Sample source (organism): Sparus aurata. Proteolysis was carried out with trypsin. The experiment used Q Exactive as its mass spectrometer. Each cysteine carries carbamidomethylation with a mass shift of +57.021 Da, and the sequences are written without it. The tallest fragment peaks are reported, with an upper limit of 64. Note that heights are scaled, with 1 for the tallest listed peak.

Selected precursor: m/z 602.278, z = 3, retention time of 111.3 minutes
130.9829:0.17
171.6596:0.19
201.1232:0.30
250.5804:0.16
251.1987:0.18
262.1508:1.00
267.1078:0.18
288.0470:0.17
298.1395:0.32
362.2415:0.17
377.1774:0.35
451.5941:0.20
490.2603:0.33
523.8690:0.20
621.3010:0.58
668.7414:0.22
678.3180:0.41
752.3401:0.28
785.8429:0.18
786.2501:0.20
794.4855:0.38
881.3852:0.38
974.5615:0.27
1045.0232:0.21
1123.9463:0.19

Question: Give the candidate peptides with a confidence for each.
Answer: {"EHSIGATVEEMMLDSR": "99%"}

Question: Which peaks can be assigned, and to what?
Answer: 262.1508 = y2, 621.3010 = y5, 678.3180 = b7-H2O, 881.3852 = y7, 377.1774 = y3, 490.2603 = y4, 201.1232 = int(SI), 752.3401 = y6, 267.1078 = b2

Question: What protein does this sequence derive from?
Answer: phosphoethanolamine N-methyltransferase (pmt, A0A671VYI3), residues 14 to 29.

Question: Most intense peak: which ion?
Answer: That peak, m/z 262.1508, is y2: the last 2 residues (SR), charge 1+.

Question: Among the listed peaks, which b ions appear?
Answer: b2.

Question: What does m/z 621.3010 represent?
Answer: mz=621.3010; ion=y5; description=the last 5 residues (MLDSR), charge 1+